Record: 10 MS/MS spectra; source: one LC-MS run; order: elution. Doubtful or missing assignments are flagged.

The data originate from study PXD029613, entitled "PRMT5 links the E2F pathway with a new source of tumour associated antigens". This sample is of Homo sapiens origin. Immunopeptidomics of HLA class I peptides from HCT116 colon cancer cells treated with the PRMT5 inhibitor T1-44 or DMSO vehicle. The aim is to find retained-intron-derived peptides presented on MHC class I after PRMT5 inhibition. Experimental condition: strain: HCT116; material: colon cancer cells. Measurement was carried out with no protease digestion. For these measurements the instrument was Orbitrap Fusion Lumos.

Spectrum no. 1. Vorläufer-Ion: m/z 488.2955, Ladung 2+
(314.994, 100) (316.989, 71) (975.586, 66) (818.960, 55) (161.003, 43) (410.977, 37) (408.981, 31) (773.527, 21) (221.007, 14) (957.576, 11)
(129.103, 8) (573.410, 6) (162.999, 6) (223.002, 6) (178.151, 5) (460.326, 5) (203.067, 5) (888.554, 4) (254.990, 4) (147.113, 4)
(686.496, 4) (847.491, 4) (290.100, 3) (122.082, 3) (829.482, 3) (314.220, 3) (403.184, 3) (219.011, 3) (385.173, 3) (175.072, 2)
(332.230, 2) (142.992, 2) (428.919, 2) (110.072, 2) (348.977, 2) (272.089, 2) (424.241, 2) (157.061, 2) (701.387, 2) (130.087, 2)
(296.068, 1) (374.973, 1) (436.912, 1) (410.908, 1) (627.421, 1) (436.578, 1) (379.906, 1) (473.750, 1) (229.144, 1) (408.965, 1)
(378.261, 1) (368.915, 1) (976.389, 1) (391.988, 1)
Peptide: SDSLIKGKK
Assignment confidence: 90%
Other candidates: none
Bonds covered: 8 of 8
Measured neutral mass: 974.576 Da
Annotation: 975.586 is prec, 773.527 is y7, 129.103 is y1-H2O, 573.410 is y5, 460.326 is y4, 203.067 is b2, 888.554 is y8, 147.113 is y1, 686.496 is y6, 290.100 is b3, 829.482 is b8, 314.220 is y3-H2O, 403.184 is b4, 385.173 is b4-H2O, 175.072 is a2, 332.230 is y3, 272.089 is b3-H2O, 701.387 is b7, 130.087 is y1-NH3, 378.261 is y7-H2O^2

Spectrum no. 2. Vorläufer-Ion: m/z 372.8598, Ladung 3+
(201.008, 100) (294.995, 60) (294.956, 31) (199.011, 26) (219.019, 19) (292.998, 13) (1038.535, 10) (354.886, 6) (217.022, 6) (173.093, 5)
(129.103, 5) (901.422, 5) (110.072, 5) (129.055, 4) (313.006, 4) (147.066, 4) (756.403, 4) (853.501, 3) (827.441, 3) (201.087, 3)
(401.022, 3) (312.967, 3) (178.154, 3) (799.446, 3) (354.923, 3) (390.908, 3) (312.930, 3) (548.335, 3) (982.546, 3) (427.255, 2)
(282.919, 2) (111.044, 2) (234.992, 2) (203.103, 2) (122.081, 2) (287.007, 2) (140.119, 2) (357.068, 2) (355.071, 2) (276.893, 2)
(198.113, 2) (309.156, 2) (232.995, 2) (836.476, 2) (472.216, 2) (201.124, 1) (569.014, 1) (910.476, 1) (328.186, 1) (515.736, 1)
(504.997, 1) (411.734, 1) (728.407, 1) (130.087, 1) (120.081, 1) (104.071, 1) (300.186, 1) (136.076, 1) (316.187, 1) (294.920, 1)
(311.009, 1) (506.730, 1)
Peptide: AEAERKAAEAA
Assignment confidence: 80%
Other candidates: none
Measured neutral mass: 1115.558 Da
Annotation: 173.093 is a2, 756.403 is b7, 827.441 is b8, 201.087 is b2, 799.446 is a8, 728.407 is a7

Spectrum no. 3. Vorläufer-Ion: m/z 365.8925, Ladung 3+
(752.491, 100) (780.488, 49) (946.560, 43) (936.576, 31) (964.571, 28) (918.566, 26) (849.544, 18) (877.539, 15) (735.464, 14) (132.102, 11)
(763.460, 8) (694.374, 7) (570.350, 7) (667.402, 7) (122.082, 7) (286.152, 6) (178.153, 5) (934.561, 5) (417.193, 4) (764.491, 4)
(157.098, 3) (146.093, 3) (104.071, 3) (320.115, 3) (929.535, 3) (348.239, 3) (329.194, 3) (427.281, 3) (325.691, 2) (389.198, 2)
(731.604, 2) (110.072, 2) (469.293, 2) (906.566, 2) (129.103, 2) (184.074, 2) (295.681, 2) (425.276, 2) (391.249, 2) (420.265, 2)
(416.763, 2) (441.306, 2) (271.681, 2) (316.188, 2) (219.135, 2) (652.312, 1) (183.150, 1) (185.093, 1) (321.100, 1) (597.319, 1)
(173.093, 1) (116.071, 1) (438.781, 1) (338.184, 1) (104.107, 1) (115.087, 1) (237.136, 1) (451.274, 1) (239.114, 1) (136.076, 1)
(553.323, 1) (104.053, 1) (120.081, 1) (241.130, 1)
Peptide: KRREPLPSL
Assignment confidence: 50%
Other candidates: KRREPIPSL [50%]
Measured neutral mass: 1094.656 Da
Annotation (top candidate): 752.491 is a6, 780.488 is b6, 946.560 is b8-H2O, 936.576 is a8, 964.571 is b8, 849.544 is a7, 877.539 is b7, 132.102 is y1, 763.460 is b6-NH3, 570.350 is b4, 667.402 is b5, 325.691 is b5-NH3^2, 441.306 is b3, 316.188 is y3, 219.135 is y2, 553.323 is b4-NH3

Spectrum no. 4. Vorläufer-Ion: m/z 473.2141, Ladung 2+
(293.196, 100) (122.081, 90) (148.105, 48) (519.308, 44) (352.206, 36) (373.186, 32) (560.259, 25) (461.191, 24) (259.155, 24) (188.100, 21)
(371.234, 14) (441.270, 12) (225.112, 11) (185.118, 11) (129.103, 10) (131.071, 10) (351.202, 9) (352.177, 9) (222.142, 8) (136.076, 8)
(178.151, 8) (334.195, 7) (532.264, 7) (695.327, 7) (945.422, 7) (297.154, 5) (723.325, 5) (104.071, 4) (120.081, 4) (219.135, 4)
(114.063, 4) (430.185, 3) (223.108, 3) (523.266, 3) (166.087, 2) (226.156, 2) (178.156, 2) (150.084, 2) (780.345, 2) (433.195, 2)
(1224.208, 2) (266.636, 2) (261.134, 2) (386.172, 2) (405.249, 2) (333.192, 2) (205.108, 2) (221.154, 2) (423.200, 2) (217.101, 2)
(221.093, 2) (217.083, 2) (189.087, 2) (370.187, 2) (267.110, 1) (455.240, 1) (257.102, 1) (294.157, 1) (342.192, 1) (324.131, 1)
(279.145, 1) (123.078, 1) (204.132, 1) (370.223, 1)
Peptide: HEGHVYGF
Assignment confidence: 90%
Other candidates: none
Bonds covered: 6 of 7
Measured neutral mass: 944.414 Da
Annotation: 560.259 is b5, 461.191 is b4, 136.076 is immonium Y, 532.264 is a5, 695.327 is a6, 945.422 is prec, 723.325 is b6, 120.081 is immonium F, 223.108 is y2, 166.087 is y1, 780.345 is b7, 433.195 is a4, 386.172 is y3, 267.110 is b2, 324.131 is b3

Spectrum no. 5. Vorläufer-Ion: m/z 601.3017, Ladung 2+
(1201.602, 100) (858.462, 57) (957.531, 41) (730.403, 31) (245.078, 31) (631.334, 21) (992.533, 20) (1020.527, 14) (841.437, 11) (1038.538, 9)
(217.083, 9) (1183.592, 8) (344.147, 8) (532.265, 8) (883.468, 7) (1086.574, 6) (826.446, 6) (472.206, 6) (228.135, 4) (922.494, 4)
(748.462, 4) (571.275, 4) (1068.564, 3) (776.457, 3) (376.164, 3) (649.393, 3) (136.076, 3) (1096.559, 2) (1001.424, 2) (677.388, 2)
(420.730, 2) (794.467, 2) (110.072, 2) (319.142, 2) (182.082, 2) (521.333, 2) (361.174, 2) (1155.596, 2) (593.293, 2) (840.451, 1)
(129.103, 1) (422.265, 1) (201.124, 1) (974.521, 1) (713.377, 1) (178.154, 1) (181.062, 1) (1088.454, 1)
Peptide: DEVQVVRGHY
Assignment confidence: 99%
Other candidates: none
Bonds covered: 9 of 9
Measured neutral mass: 1200.589 Da
Annotation: 1201.602 is prec, 858.462 is y7, 957.531 is y8, 730.403 is y6, 245.078 is b2, 631.334 is y5, 992.533 is a9, 1020.527 is b9, 841.437 is y7-NH3, 217.083 is a2, 344.147 is b3, 532.265 is y4, 883.468 is b8, 1086.574 is y9, 826.446 is b7, 472.206 is b4, 228.135 is internal-VQ, 571.275 is b5, 1068.564 is y9-H2O, 376.164 is y3, 136.076 is immonium Y, 110.072 is immonium H, 319.142 is y2, 182.082 is y1, 713.377 is y6-NH3

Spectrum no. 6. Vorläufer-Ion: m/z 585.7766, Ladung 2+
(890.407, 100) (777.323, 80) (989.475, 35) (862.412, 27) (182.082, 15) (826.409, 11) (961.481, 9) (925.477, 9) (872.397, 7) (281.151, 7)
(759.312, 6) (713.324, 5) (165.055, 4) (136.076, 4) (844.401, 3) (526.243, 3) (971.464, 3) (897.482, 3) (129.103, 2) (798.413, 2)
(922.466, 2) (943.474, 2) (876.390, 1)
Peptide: M(ox)TERQDLVY
Assignment confidence: 99%
Other candidates: none
Bonds covered: 4 of 8
Measured neutral mass: 1169.539 Da
Annotation: 890.407 is b7, 777.323 is b6, 989.475 is b8, 862.412 is a7, 182.082 is y1, 826.409 is b7-CH4SO, 961.481 is a8, 925.477 is b8-CH4SO, 872.397 is b7-H2O, 281.151 is y2, 759.312 is b6-H2O, 713.324 is b6-CH4SO, 136.076 is immonium Y, 971.464 is b8-H2O, 922.466 is y7

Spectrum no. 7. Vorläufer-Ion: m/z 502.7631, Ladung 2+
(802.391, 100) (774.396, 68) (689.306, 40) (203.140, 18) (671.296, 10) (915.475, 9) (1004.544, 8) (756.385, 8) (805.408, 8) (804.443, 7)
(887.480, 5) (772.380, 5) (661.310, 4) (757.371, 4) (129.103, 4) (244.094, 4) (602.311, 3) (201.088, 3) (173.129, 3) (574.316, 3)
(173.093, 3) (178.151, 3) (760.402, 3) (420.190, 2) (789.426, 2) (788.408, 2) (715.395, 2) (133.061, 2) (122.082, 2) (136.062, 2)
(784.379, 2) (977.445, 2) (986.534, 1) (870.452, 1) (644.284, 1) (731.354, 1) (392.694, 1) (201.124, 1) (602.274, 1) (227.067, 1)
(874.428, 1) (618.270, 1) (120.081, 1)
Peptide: AEMRNSILA
Assignment confidence: 99%
Other candidates: none
Bonds covered: 5 of 8
Measured neutral mass: 1003.512 Da
Annotation: 802.391 is b7, 774.396 is a7, 689.306 is b6, 203.140 is y2, 671.296 is b6-H2O, 915.475 is b8, 804.443 is y7, 887.480 is a8, 661.310 is a6, 201.088 is b2, 173.129 is internal-SI-CO, 173.093 is a2, 784.379 is b7-H2O, 392.694 is b7-H2O^2, 201.124 is internal-SI, 602.274 is b5

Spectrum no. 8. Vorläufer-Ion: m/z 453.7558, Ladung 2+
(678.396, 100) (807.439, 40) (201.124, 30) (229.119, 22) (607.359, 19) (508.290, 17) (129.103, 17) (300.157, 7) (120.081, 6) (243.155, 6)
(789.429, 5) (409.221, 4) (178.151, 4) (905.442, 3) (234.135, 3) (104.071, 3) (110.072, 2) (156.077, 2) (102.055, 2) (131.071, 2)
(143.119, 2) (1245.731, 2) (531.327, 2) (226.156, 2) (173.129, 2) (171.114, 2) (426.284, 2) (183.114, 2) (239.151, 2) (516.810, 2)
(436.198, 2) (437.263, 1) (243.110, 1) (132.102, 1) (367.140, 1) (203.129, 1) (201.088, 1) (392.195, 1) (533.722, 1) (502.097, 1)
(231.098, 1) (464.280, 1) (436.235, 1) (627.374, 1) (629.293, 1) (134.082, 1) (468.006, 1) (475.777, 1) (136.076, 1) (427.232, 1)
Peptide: VEAVVRSF
Assignment confidence: 99%
Other candidates: none
Bonds covered: 5 of 7
Measured neutral mass: 905.497 Da
Annotation: 678.396 is y6, 807.439 is y7, 201.124 is a2, 229.119 is b2, 607.359 is y5, 508.290 is y4, 300.157 is b3, 120.081 is immonium F, 789.429 is y7-H2O, 409.221 is y3, 102.055 is immonium E, 143.119 is internal-AV-CO, 171.114 is internal-AV, 426.284 is internal-AVVR, 201.088 is internal-EA, 392.195 is y3-NH3

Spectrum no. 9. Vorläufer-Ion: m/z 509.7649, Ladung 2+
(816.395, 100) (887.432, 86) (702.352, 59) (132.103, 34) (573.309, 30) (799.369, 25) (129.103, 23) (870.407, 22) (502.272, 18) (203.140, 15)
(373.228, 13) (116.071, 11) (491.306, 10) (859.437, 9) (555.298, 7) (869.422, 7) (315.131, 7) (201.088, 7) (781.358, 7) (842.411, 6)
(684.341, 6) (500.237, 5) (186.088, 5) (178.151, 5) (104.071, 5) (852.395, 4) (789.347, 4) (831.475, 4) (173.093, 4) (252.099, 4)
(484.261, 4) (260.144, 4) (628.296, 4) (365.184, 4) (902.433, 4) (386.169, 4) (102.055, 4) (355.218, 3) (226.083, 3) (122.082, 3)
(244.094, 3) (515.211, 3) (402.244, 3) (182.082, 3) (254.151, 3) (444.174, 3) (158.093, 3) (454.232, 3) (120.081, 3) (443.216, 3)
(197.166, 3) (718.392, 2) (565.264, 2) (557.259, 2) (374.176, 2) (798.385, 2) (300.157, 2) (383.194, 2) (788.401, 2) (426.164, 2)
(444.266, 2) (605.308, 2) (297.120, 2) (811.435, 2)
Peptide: KMLEAENAL
Assignment confidence: 99%
Other candidates: none
Bonds covered: 7 of 8
Measured neutral mass: 1017.515 Da
Annotation: 816.395 is b7, 887.432 is b8, 702.352 is b6, 132.103 is y1, 573.309 is b5, 799.369 is b7-NH3, 870.407 is b8-NH3, 502.272 is b4, 203.140 is y2, 373.228 is b3, 859.437 is a8, 555.298 is b5-H2O, 869.422 is b8-H2O, 315.131 is internal-AEN, 201.088 is internal-EA, 684.341 is b6-H2O, 500.237 is y5-NH3, 186.088 is internal-NA, 173.093 is internal-EA-CO, 484.261 is b4-H2O, 260.144 is b2, 628.296 is y6-H2O, 386.169 is internal-AENA, 102.055 is immonium E, 355.218 is b3-H2O, 226.083 is internal-EN-H2O, 244.094 is internal-EN, 444.174 is internal-EAEN, 158.093 is internal-NA-CO, 443.216 is internal-LEAE, 374.176 is internal-MLE, 798.385 is b7-H2O, 300.157 is y3-NH3, 788.401 is a7, 297.120 is internal-AEN-H2O

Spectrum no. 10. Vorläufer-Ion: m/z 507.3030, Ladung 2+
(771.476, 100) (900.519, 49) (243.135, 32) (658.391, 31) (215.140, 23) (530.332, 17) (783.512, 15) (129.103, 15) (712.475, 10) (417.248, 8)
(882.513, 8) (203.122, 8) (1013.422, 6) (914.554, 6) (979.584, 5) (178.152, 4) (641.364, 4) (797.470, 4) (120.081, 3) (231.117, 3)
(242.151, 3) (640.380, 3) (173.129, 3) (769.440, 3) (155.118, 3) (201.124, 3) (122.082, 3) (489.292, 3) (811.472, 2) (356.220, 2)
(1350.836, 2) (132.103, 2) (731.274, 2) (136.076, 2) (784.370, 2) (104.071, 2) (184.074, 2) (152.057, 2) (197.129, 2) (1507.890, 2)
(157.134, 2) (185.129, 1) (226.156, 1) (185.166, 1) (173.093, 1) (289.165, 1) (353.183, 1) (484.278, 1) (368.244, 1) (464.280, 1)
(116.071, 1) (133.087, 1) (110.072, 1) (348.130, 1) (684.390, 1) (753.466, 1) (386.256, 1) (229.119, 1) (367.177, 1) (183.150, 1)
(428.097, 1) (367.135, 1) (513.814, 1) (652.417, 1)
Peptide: IELQIREL
Assignment confidence: 99%
Other candidates: none
Bonds covered: 7 of 7
Measured neutral mass: 1012.591 Da
Annotation: 771.476 is y6, 900.519 is y7, 243.135 is b2, 658.391 is y5, 215.140 is a2, 530.332 is y4, 417.248 is y3, 882.513 is b7, 641.364 is y5-NH3, 242.151 is internal-LQ, 640.380 is y5-H2O, 356.220 is b3, 132.103 is y1, 484.278 is b4, 753.466 is b6
Likely interfering peptide: VMAPRTLLL, 2+, precursor 507.31. Ions: 231.117 is b2, 712.475 is y6, 769.440 is b7, 783.512 is y7, 914.554 is y8